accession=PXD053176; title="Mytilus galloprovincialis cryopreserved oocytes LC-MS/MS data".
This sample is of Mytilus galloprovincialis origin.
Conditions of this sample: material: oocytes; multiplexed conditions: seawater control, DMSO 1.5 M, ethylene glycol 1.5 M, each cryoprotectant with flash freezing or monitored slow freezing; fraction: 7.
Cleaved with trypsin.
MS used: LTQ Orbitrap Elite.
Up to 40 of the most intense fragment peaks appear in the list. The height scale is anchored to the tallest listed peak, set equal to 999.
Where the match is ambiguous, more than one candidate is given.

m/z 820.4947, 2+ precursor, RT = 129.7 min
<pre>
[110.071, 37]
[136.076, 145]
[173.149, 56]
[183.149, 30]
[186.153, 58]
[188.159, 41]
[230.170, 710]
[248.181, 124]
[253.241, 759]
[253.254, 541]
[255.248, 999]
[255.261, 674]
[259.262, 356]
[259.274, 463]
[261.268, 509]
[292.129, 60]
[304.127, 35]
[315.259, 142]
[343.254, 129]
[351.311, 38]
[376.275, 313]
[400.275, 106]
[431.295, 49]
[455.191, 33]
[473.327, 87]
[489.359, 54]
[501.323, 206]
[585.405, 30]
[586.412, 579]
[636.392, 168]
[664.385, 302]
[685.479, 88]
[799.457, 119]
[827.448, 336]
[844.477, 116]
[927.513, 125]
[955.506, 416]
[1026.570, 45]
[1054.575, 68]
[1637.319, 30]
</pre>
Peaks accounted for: Y immonium at 136.076, intact tag at 230.170, a1 at 315.259, b1 at 343.254, y1 at 376.275, b2 at 400.275, internal YYQ at 455.191, a3 at 473.327, y2 at 489.359, b3 at 501.323, y3 at 586.412, a4 at 636.392, b4 at 664.385, y4 at 685.479, a5 at 799.457, b5 at 827.448, a6 at 927.513, b6 at 955.506, b7 at 1054.575
Shortlist:
#1 (tmt)-LGTYYQVPIK(tmt) | confident, 99%
Modified residues: a TMT 6/10/11-plex tag on the N-terminus and a TMT 6/10/11-plex tag on K10
Chemical formula: C73[13C]8H128N14[15N]2O19
Calculated mass: 1638.9751 Da
Precursor mass error: -0.1 ppm
Intensity explained: 45%
Bond coverage: 9 of 9
From protein: Glutathione S-transferase kappa (MGAL_10B065926, A0A8B6DPN9)
Protein's organism: Mytilus galloprovincialis
Order not shown by the fragments: none